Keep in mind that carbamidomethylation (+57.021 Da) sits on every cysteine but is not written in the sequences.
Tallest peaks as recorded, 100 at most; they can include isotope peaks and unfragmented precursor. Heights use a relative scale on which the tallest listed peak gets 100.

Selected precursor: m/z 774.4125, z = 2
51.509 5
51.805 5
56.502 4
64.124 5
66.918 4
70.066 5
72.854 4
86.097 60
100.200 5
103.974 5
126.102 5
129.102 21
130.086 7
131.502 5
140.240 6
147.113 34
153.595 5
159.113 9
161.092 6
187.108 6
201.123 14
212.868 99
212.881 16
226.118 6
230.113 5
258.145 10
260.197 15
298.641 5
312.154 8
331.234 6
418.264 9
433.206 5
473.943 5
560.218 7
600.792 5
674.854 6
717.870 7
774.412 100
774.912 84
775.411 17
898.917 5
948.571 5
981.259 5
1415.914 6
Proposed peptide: LSEDDKDTILSAIK [very high]
Modifications: none | Molecular formula: C66H114N16O26 | Monoisotopic mass: 1546.8090 Da | Precursor mass error: +0.9 ppm | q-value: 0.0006 | From protein: Heat shock 70 kDa protein C (CNAG_06443, J9VW24) | Protein's organism: Cryptococcus neoformans | Precursor neutral mass: 1546.810 Da
Peak assignments:
parent²⁺: 774.412
parent²⁺ isotope: 774.912
imm(L/I): 86.097
y1: 147.113
y1-H2O: 129.102
parent²⁺ 2nd isotope: 775.411
y2: 260.197
b2: 201.123
y4: 418.264
b3-H2O: 312.154
b5: 560.218
y1-NH3: 130.086
y13²⁺: 717.870
y3: 331.234

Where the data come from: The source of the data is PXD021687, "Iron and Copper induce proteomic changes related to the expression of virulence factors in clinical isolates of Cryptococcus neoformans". This one is from Cryptococcus neoformans VNI. The proteins were cleaved with trypsin. What were the spectra measured on? Q Exactive HF.